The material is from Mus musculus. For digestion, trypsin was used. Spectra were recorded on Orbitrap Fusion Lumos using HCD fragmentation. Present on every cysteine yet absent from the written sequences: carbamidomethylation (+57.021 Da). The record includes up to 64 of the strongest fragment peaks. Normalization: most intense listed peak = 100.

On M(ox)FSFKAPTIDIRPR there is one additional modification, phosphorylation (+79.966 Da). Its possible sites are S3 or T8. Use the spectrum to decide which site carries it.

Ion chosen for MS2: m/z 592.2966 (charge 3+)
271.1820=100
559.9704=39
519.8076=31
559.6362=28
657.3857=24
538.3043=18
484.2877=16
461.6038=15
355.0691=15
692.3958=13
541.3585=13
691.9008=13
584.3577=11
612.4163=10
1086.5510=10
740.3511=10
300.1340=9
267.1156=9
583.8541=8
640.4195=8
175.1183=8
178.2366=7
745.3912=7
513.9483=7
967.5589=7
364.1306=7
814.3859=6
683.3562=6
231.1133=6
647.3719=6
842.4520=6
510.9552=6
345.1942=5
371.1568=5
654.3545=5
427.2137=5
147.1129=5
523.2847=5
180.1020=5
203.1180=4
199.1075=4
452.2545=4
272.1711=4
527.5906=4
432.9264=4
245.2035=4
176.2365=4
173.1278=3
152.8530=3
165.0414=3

The answer is S3, corresponding to M(ox)FS(ph)FKAPTIDIRPR. Ion(s) y(8)²⁺ at 484.2877, y(9)²⁺ at 519.8076 and y(11)²⁺ at 657.3857: match for S3, no match for T8.

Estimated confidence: 0.99
Interpreted peaks:
175.12: y(1)
272.17: y(2)
541.36: y(4)
271.18: y(4)²⁺
967.56: y(8)
484.29: y(8)²⁺
519.81: y(9)²⁺
583.85: y(10)²⁺
657.39: y(11)²⁺
691.90: y(12)-H3PO4²⁺
231.11: b(2)-CH4SO
364.13: b(3)-H3PO4
267.12: a(2)
559.64: p-H3PO4³⁺
199.11: int PT
559.97: p-H3PO4³⁺ iso1
584.36: y(10)²⁺ iso1